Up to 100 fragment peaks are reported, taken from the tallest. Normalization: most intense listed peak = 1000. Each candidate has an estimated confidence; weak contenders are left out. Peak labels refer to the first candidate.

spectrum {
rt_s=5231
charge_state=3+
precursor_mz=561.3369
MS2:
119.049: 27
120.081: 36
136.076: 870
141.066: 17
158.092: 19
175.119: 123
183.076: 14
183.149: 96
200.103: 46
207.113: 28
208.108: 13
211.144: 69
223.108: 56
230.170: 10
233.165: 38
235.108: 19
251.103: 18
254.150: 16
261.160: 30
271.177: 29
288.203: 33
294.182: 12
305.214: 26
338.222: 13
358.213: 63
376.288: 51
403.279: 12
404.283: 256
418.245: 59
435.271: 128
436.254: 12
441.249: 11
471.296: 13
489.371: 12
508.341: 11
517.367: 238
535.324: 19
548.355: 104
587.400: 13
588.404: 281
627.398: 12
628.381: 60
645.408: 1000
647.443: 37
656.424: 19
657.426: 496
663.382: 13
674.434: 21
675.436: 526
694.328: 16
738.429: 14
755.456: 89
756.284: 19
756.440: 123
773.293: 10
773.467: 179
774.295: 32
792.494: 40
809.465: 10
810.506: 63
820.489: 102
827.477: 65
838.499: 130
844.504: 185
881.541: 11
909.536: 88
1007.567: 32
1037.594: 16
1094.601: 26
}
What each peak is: y1 +R at 175.119, y2 +L at 288.203, y3 +F at 435.271, y4 +I at 548.355, y5 +P at 645.408, y6 +Q at 773.467, y7 +A at 844.504, y8 +Y at 1007.567, y9 +S at 1094.601, b1 +[TMTpro]-V at 404.283, b2 +L at 517.367, b3 +A at 588.404, b4 +S at 675.436, b5 +Y at 838.499, b6 +A at 909.536, b7 +Q at 1037.594, y1-NH3 at 158.092, y2-NH3 at 271.177, y3-NH3 at 418.245, y5-NH3 at 628.381, y6-NH3 at 756.440, y7-NH3 at 827.477, b4-H2O at 657.426, b5-H2O at 820.489, a1 at 376.288, a2 at 489.371, a4 at 647.443, a5 at 810.506, a6 at 881.541, internal-PI-CO at 183.149, internal-AQ at 200.103, internal-YA-CO at 207.113, internal-PI at 211.144, internal-SY-CO at 223.108, internal-IF-CO at 233.165, internal-YA at 235.108, internal-SY at 251.103, internal-IF at 261.160, internal-PIF at 358.213, internal-PIFL at 471.296, imm F at 120.081, imm Y at 136.076, whole tag at 305.214
Shortlist: {"[TMTpro]-VLASYAQPIFLR": "confident"}
Mods: a TMTpro tag on the N-terminus | Molecular formula: C74[13C]7H129N17[15N]2O19 | Theoretical neutral mass: 1680.9888 Da | Error: +0.1 ppm | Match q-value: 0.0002 | Organism: Rattus norvegicus | Neutral mass: 1680.989 Da

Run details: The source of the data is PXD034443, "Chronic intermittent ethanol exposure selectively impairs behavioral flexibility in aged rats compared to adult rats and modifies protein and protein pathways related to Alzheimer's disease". Source organism: Rattus norvegicus. Sample conditions: material: hippocampus; time: young adult (8 weeks old at start); tmt mix: ethanol gavage and water gavage rats; fraction: 22. Digested with trypsin. The data come from Q Exactive HF.